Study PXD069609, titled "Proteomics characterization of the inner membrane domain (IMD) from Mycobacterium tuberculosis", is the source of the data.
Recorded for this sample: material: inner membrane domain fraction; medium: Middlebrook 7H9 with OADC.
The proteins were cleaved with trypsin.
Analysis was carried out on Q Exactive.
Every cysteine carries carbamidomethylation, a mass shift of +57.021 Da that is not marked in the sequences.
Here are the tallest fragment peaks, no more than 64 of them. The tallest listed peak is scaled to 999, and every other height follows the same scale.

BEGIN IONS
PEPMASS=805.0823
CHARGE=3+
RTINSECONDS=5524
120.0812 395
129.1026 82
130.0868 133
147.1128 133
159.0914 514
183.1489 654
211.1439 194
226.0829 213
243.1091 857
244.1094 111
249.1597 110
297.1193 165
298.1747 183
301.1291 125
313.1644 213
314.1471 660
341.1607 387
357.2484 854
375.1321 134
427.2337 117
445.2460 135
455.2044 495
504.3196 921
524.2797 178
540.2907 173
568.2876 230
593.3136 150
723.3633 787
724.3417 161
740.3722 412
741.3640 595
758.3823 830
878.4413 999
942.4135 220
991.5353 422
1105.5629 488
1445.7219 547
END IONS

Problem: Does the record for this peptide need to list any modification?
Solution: No, there is none to report.

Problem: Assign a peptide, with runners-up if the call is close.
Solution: NQAPLSFPIPGWNICVDFPIK
Certainty: very high, 99%

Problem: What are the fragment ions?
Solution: 120.0812 [Imm-F], 129.1026 [y1-18], 130.0868 [y1-17], 147.1128 [y1], 159.0914 [Imm-W], 183.1489 [internal PL-28], 211.1439 [internal PL], 226.0829 [b2-17], 243.1091 [b2], 244.1094 [internal GW], 297.1193 [b3-17], 298.1747 [internal PLS], 301.1291 [internal WN], 314.1471 [b3], 341.1607 [internal PGW], 357.2484 [y3], 375.1321 [internal CVD], 445.2460 [internal PLSF], 455.2044 [internal PGWN], 504.3196 [y4], 524.2797 [b5], 568.2876 [internal PGWNI], 593.3136 [b6-18], 723.3633 [y12^2+], 740.3722 [b7-18], 741.3640 [b7-17], 758.3823 [b7], 878.4413 [y7], 991.5353 [y8], 1105.5629 [y9], 1445.7219 [y12]

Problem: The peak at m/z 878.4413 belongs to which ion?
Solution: m/z 878.4413, ion y7, the last 7 residues (CVDFPIK), charge 1+.

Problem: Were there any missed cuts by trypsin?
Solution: No missed sites.